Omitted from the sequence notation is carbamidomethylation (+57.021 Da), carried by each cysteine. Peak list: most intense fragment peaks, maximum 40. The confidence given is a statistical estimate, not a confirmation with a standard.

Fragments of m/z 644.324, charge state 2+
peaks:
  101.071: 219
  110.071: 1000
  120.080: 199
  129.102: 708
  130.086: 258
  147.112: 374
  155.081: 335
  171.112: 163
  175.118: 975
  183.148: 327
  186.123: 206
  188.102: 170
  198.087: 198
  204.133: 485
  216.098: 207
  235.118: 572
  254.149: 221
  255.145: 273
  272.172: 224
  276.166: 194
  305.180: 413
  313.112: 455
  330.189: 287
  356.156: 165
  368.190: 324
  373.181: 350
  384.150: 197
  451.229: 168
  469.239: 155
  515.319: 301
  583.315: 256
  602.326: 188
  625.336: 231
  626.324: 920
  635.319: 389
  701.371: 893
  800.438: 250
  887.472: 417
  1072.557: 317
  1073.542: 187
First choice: QSGGASVGMGALPR
Certainty: 0.90
PTMs: none
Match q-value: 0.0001
Organism: Nitrospira moscoviensis
Observed mass: 1286.633 Da
Order not fixed by the main ion series: Q1-S2, G3-A5, G8-L12
Identified fragments:
175.118 y1+
272.172 y2+
701.371 y7+
800.438 y8+
887.472 y9+
1072.557 y12+
216.098 b2+
255.145 y2-NH3+
198.087 b2-H2O+
313.112 b4-NH3+
384.150 b5-NH3+
101.071 a1+
188.102 a2+
635.319 parent-H2O++

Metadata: Taxonomy: Nitrospira moscoviensis. Conditions of this sample: run type: fraction series; strain: M-1; genome: NZ_CP011801.1; material: cells; medium: NOB mineral salts medium with nitrite; setting: membrane bioreactor, steady state; extract: soluble protein fraction, high pH reversed-phase fractionated; fraction: high pH fraction 4. The proteins were cleaved with trypsin. Instrument: Q Exactive.